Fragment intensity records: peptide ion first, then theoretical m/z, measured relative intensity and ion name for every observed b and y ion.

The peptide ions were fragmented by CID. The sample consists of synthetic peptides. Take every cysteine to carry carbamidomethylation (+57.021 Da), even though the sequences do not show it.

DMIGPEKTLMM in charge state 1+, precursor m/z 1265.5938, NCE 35
<peaks>
• 360.159 / 0.001 b(3)
• 394.183 / 0.023 y(3)
• 417.180 / 0.006 b(4)
• 495.231 / 0.022 y(4)
• 514.233 / 0.008 b(5)
• 623.326 / 0.168 y(5)
• 643.276 / 0.067 b(6)
• 752.368 / 0.013 y(6)
• 771.371 / 0.179 b(7)
• 849.421 / 0.232 y(7)
• 872.418 / 0.577 b(8)
• 906.442 / 0.563 y(8)
• 985.502 / 0.793 b(9)
• 1019.526 / 0.241 y(9)
• 1116.543 / 1.000 b(10)
• 1150.567 / 0.925 y(10)
</peaks>

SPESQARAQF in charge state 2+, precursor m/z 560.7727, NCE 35
<peaks>
• 166.086 / 0.062 y(1)
• 185.092 / 0.067 b(2)
• 294.145 / 0.031 y(2)
• 314.135 / 0.118 b(3)
• 365.182 / 0.048 y(3)
• 378.685 / 0.060 b(7)++
• 401.167 / 0.059 b(4)
• 404.209 / 0.008 y(7)++
• 414.204 / 0.043 b(8)++
• 468.730 / 0.108 y(8)++
• 478.233 / 1.000 b(9)++
• 517.257 / 0.212 y(9)++
• 521.283 / 0.200 y(4)
• 529.225 / 0.212 b(5)
• 592.320 / 0.338 y(5)
• 600.262 / 0.090 b(6)
• 720.379 / 0.174 y(6)
• 756.363 / 0.209 b(7)
• 807.411 / 0.293 y(7)
• 827.401 / 0.141 b(8)
• 936.453 / 0.095 y(8)
• 955.459 / 0.113 b(9)
• 1033.506 / 0.001 y(9)
</peaks>

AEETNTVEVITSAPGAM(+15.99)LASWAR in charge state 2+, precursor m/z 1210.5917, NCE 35
<peaks>
• 431.177 / 0.003 b(4)
• 432.235 / 0.010 y(3)
• 519.267 / 0.025 y(4)
• 545.220 / 0.003 b(5)
• 573.790 / 0.002 y(11)++
• 590.305 / 0.014 y(5)
• 617.306 / 0.005 y(12)++
• 646.268 / 0.004 b(6)
• 703.389 / 0.033 y(6)
• 724.372 / 0.010 y(14)++
• 745.336 / 0.024 b(7)
• 838.427 / 0.018 y(16)++
• 850.424 / 0.049 y(7)
• 874.379 / 0.023 b(8)
• 921.461 / 0.032 y(8)
• 938.485 / 0.019 y(18)++
• 973.447 / 0.048 b(9)
• 978.483 / 0.026 y(9)
• 995.507 / 0.019 y(19)++
• 1046.031 / 0.008 y(20)++
• 1075.535 / 1.000 y(10)
• 1086.531 / 0.076 b(10)
• 1110.552 / 0.012 y(21)++
• 1146.572 / 0.354 y(11)
• 1175.073 / 0.043 y(22)++
• 1187.579 / 0.067 b(11)
• 1233.604 / 0.160 y(12)
• 1274.611 / 0.056 b(12)
• 1334.652 / 0.335 y(13)
• 1345.648 / 0.098 b(13)
• 1442.701 / 0.010 b(14)
• 1447.736 / 0.171 y(14)
• 1499.722 / 0.016 b(15)
• 1546.805 / 0.083 y(15)
• 1570.760 / 0.024 b(16)
• 1675.847 / 0.111 y(16)
• 1717.795 / 0.021 b(17)
• 1774.916 / 0.033 y(17)
• 1830.879 / 0.008 b(18)
• 1875.963 / 0.011 y(18)
• 1901.916 / 0.026 b(19)
• 1988.948 / 0.009 b(20)
• 1990.006 / 0.002 y(19)
</peaks>

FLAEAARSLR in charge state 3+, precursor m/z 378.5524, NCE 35
<peaks>
• 175.119 / 0.001 y(1)
• 188.121 / 0.001 y(3)++
• 261.160 / 0.104 b(2)
• 266.172 / 0.001 y(4)++
• 288.203 / 0.001 y(2)
• 301.690 / 0.002 y(5)++
• 332.197 / 0.005 b(3)
• 337.209 / 0.015 y(6)++
• 401.730 / 0.032 y(7)++
• 423.727 / 0.001 b(8)++
• 437.249 / 1.000 y(8)++
• 461.239 / 0.001 b(4)
• 480.269 / 0.001 b(9)++
• 493.791 / 0.112 y(9)++
• 531.336 / 0.001 y(4)
• 532.277 / 0.001 b(5)
</peaks>